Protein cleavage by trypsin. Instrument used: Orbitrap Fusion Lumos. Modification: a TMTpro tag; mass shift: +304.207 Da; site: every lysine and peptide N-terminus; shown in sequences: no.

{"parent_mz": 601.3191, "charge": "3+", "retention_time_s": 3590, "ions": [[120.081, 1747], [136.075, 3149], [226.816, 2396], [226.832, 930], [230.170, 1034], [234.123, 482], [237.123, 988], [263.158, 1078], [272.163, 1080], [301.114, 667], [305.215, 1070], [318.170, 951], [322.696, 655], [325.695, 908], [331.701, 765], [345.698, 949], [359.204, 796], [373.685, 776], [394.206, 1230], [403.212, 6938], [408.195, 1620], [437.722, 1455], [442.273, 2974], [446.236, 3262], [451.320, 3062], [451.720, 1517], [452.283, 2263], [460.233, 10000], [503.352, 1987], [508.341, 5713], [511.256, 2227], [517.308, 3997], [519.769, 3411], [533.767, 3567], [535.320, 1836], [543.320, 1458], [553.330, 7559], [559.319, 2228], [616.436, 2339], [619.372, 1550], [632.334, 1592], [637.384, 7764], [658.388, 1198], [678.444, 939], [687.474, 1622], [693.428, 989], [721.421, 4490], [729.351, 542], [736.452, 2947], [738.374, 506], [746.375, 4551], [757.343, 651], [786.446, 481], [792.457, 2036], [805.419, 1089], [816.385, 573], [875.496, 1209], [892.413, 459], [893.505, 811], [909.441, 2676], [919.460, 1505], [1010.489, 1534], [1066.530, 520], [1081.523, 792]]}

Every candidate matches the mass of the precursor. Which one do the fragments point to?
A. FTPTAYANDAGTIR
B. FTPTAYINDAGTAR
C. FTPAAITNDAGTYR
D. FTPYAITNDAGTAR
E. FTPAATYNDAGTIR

The answer is E. Matched b and y ions: 5 for A, 2 for B, 6 for C, 2 for D and 11 for E.

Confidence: 99%
Annotated peaks:
mz,ion
120.081,F immonium
136.075,Y immonium
301.114,NDA internal
305.215,cleaved tag
452.283,b1
517.308,y5
535.320,b2-H2O
553.330,b2
632.334,y6
693.428,a4
721.421,b4
729.351,y7-NH3
746.375,y7
792.457,b5
875.496,b6-H2O
892.413,y8-NH3
893.505,b6
909.441,y8
1010.489,y9
1081.523,y10
Probably co-isolated: HTFDNFVEGK, 3+, precursor 601.33. Ions: y1 451.320, y2 508.341, b2 543.320, y3 637.384, y4 736.452, b4 805.419, b5 919.460, b6 1066.530